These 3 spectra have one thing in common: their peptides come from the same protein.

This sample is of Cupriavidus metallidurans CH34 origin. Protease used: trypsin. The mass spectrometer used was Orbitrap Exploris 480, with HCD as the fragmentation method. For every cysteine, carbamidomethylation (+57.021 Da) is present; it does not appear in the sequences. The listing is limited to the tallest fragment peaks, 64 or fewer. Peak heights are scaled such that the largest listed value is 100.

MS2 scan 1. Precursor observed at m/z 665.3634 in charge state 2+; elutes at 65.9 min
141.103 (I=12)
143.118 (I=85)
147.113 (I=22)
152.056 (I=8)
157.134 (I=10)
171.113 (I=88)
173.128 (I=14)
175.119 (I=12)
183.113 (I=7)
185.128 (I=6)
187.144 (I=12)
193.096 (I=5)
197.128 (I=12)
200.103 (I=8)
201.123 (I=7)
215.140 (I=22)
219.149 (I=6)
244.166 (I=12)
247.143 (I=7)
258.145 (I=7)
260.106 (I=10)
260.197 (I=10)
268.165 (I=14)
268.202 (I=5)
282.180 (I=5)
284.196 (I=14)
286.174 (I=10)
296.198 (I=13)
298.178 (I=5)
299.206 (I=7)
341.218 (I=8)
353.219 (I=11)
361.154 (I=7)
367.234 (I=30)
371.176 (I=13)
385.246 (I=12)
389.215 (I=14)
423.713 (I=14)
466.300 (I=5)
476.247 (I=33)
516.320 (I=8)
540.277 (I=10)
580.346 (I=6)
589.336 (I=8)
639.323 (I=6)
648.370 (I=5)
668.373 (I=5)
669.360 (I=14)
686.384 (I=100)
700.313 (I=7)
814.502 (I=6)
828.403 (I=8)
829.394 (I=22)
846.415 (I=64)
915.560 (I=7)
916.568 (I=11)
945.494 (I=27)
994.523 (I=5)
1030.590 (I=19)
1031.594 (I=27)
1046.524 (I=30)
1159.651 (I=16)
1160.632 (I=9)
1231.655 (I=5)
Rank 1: VALTVCPLSNQK, 99%
Annotated peaks:
141.103 (I=12) ?
143.118 (I=85) a2
147.113 (I=22) y1
152.056 (I=8) ?
157.134 (I=10) int. AL-CO
171.113 (I=88) b2
173.128 (I=14) int. TV-CO
175.119 (I=12) ?
183.113 (I=7) int. TV-H2O
185.128 (I=6) int. AL
187.144 (I=12) int. LT-CO
193.096 (I=5) ?
197.128 (I=12) int. LT-H2O
200.103 (I=8) ?
201.123 (I=7) int. TV
215.140 (I=22) int. LT
219.149 (I=6) ?
244.166 (I=12) ?
247.143 (I=7) ?
258.145 (I=7) y2-NH3
260.106 (I=10) int. VC
260.197 (I=10) ?
268.165 (I=14) int. ALT-H2O
268.202 (I=5) ?
282.180 (I=5) ?
284.196 (I=14) b3
286.174 (I=10) int. ALT
296.198 (I=13) ?
298.178 (I=5) int. PLS
299.206 (I=7) ?
341.218 (I=8) ?
353.219 (I=11) ?
361.154 (I=7) int. TVC
367.234 (I=30) b4-H2O
371.176 (I=13) int. CPL
385.246 (I=12) b4
389.215 (I=14) y3
423.713 (I=14) y7++
466.300 (I=5) b5-H2O
476.247 (I=33) y4
516.320 (I=8) ?
540.277 (I=10) int. PLSNQ
580.346 (I=6) ?
589.336 (I=8) y5
639.323 (I=6) ?
648.370 (I=5) ?
668.373 (I=5) y6-H2O
669.360 (I=14) y6-NH3
686.384 (I=100) y6
700.313 (I=7) ?
814.502 (I=6) ?
828.403 (I=8) y7-H2O
829.394 (I=22) y7-NH3
846.415 (I=64) y7
915.560 (I=7) ?
916.568 (I=11) ?
945.494 (I=27) ?
994.523 (I=5) ?
1030.590 (I=19) ?
1031.594 (I=27) ?
1046.524 (I=30) y9
1159.651 (I=16) ?
1160.632 (I=9) ?
1231.655 (I=5) ?

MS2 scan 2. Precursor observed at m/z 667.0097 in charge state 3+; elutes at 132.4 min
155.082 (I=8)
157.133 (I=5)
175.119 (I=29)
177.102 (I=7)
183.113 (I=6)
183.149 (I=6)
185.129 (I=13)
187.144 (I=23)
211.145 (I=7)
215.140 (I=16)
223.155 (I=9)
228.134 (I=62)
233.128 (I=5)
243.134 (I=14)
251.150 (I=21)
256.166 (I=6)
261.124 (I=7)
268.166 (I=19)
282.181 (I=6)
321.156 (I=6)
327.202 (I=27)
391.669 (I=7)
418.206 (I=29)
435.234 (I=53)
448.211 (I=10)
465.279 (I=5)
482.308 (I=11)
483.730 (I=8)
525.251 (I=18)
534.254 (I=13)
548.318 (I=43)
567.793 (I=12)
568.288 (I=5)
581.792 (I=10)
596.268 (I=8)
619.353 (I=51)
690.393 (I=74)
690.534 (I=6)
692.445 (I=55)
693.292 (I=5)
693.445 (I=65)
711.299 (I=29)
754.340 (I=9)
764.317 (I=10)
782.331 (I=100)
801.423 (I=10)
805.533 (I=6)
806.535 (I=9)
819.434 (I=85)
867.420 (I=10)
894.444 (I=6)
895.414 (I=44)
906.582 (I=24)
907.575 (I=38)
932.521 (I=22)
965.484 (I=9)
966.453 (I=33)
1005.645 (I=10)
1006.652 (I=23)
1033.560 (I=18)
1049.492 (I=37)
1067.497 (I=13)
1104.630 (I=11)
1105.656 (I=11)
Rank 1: HLSEEDALATLEAALPYR, 99%
Annotated peaks:
155.082 (I=8) ?
157.133 (I=5) int. AL-CO
175.119 (I=29) y1
177.102 (I=7) ?
183.113 (I=6) ?
183.149 (I=6) int. LP-CO
185.129 (I=13) int. AL
187.144 (I=23) int. TL-CO
211.145 (I=7) int. LP
215.140 (I=16) int. TL
223.155 (I=9) a2
228.134 (I=62) ?
233.128 (I=5) int. PY-CO
243.134 (I=14) int. LE
251.150 (I=21) b2
256.166 (I=6) int. ALA
261.124 (I=7) int. PY
268.166 (I=19) ?
282.181 (I=6) int. ALP
321.156 (I=6) y2-NH3
327.202 (I=27) ?
391.669 (I=7) b7++
418.206 (I=29) y3-NH3
435.234 (I=53) y3
448.211 (I=10) b8++
465.279 (I=5) ?
482.308 (I=11) ?
483.730 (I=8) b9++
525.251 (I=18) b10-H2O++
534.254 (I=13) b10++
548.318 (I=43) y4
567.793 (I=12) ?
568.288 (I=5) ?
581.792 (I=10) b11-H2O++
596.268 (I=8) b5
619.353 (I=51) y5
690.393 (I=74) y6
690.534 (I=6) ?
692.445 (I=55) ?
693.292 (I=5) ?
693.445 (I=65) ?
711.299 (I=29) b6
754.340 (I=9) a7
764.317 (I=10) b7-H2O
782.331 (I=100) b7
801.423 (I=10) y7-H2O
805.533 (I=6) ?
806.535 (I=9) ?
819.434 (I=85) y7
867.420 (I=10) a8
894.444 (I=6) ?
895.414 (I=44) b8
906.582 (I=24) ?
907.575 (I=38) ?
932.521 (I=22) y8
965.484 (I=9) ?
966.453 (I=33) b9
1005.645 (I=10) ?
1006.652 (I=23) ?
1033.560 (I=18) y9
1049.492 (I=37) b10-H2O
1067.497 (I=13) b10
1104.630 (I=11) ?
1105.656 (I=11) ?
Probably mixed in: LNVVTIPLPPLR (2+, m/z 666.42): 228.13 (b2), 327.20 (b3), 482.31 (y4), 692.45 (y6), 805.53 (y7), 906.58 (y8), 1005.65 (y9)

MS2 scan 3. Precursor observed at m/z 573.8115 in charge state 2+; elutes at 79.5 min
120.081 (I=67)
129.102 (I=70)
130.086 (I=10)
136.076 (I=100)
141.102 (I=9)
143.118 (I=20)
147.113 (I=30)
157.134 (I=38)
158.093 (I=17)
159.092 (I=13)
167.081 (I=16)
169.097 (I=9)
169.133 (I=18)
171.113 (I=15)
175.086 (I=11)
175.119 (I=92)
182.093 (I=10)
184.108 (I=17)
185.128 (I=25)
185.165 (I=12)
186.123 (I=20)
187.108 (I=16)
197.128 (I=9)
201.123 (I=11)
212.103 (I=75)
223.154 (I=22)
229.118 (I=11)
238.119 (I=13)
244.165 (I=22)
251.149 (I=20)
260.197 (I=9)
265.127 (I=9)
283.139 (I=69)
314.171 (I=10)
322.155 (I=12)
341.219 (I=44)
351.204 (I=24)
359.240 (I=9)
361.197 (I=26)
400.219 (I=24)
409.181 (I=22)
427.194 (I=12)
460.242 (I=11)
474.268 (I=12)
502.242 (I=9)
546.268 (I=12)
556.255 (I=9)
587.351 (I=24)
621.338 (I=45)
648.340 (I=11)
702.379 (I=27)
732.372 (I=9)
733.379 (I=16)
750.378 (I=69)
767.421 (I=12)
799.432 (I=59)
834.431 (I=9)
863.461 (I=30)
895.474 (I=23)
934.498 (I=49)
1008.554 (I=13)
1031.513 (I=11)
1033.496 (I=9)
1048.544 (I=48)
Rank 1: LAYPDVEALR, 99%
Annotated peaks:
120.081 (I=67) ?
129.102 (I=70) ?
130.086 (I=10) ?
136.076 (I=100) Y immonium
141.102 (I=9) ?
143.118 (I=20) ?
147.113 (I=30) ?
157.134 (I=38) a2
158.093 (I=17) y1-NH3
159.092 (I=13) ?
167.081 (I=16) ?
169.097 (I=9) ?
169.133 (I=18) ?
171.113 (I=15) ?
175.086 (I=11) ?
175.119 (I=92) y1
182.093 (I=10) ?
184.108 (I=17) ?
185.128 (I=25) b2
185.165 (I=12) ?
186.123 (I=20) ?
187.108 (I=16) ?
197.128 (I=9) ?
201.123 (I=11) ?
212.103 (I=75) ?
223.154 (I=22) ?
229.118 (I=11) ?
238.119 (I=13) ?
244.165 (I=22) ?
251.149 (I=20) ?
260.197 (I=9) ?
265.127 (I=9) ?
283.139 (I=69) ?
314.171 (I=10) int. EAL
322.155 (I=12) ?
341.219 (I=44) ?
351.204 (I=24) ?
359.240 (I=9) y3
361.197 (I=26) ?
400.219 (I=24) y7++
409.181 (I=22) ?
427.194 (I=12) ?
460.242 (I=11) ?
474.268 (I=12) ?
502.242 (I=9) ?
546.268 (I=12) ?
556.255 (I=9) ?
587.351 (I=24) y5
621.338 (I=45) ?
648.340 (I=11) ?
702.379 (I=27) y6
732.372 (I=9) ?
733.379 (I=16) ?
750.378 (I=69) ?
767.421 (I=12) ?
799.432 (I=59) y7
834.431 (I=9) ?
863.461 (I=30) ?
895.474 (I=23) ?
934.498 (I=49) ?
1008.554 (I=13) ?
1031.513 (I=11) ?
1033.496 (I=9) ?
1048.544 (I=48) ?
Probably mixed in: PNAIEFIADR (2+, m/z 573.30): 212.10 (b2), 283.14 (b3), 474.27 (y4), 621.34 (y5), 750.38 (y6), 863.46 (y7), 934.50 (y8), 1048.54 (y9)

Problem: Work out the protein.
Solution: Adenine deaminase (Rmet_0890, Q1LQ00).

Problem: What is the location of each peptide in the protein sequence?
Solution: LAYPDVEALR (43-52), HLSEEDALATLEAALPYR (146-163), VALTVCPLSNQK (243-254).

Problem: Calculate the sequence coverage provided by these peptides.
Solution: 40 out of 354 residues (11%).